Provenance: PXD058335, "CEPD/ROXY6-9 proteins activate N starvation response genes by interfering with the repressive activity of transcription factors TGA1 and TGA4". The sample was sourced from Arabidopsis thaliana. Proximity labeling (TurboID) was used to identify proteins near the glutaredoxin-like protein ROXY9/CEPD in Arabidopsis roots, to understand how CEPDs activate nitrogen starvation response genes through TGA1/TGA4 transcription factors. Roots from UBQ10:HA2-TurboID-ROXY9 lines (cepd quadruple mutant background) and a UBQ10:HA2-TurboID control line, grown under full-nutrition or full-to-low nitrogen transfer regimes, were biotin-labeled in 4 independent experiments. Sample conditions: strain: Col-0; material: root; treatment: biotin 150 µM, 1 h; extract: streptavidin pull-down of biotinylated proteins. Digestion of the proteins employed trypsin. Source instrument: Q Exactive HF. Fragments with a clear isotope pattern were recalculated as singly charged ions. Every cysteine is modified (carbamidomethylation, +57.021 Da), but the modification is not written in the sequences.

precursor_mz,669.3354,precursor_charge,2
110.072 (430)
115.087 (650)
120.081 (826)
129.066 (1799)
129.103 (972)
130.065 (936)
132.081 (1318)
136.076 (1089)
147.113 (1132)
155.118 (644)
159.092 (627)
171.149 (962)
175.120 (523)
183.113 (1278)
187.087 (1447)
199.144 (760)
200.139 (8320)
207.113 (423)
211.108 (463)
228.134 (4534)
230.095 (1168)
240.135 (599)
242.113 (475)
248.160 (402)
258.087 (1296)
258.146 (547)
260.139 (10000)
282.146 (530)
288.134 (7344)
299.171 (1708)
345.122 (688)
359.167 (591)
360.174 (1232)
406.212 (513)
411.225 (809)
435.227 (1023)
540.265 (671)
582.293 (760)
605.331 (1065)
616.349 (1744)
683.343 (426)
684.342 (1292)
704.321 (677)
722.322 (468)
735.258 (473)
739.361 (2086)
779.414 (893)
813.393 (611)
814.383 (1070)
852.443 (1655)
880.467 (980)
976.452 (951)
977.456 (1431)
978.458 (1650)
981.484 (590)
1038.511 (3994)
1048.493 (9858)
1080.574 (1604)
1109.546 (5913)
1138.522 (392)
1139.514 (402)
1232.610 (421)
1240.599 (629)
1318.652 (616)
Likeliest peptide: PCSLTYPLMQK
Certainty: 90%
Could also be: none
Elemental formula: C59H96N14O17S2
Precursor mass error: +3.2 ppm
Share of listed intensity explained: 14%
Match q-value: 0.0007
Precursor neutral mass: 1336.656 Da
Peptide ends: one end was not made by the enzyme
Identified fragments: {"y1-H2O": 129.103, "imm. Y": 136.076, "y1": 147.113, "a2": 230.095, "b2": 258.087, "y2-NH3": 258.146, "b3": 345.122, "y3": 406.212, "y5": 616.349, "b6": 722.322, "y6": 779.414, "y7": 880.467, "y9": 1080.574, "y10": 1240.599}